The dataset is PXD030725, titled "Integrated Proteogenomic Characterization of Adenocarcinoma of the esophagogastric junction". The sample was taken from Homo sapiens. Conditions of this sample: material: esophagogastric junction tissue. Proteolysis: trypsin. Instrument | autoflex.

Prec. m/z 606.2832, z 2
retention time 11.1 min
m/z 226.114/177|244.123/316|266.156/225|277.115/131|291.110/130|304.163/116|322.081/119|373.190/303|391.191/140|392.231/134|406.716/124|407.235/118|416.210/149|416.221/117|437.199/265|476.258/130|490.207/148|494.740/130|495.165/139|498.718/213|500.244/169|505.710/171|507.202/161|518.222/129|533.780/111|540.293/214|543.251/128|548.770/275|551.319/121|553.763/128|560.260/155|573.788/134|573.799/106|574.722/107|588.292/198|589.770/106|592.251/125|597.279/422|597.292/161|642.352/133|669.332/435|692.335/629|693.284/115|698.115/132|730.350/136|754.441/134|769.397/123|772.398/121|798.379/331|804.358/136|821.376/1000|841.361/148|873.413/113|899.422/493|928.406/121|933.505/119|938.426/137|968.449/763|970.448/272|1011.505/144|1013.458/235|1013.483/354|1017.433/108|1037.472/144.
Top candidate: DKFESSFSHK, 99%
Explained intensity: 30%; Cleavages seen: 6 of 9; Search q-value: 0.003; Taxon: Homo sapiens; Stretches of unproven order: S5-F7, H9-K10
Ion assignments: 821.376: y7 | 968.449: y8 | 692.335: y6 | 597.279: parent-H2O++ | 373.190: b3-H2O | 548.770: y9++ | 841.361: b7 | 391.191: b3 | 804.358: y7-NH3 | 928.406: b8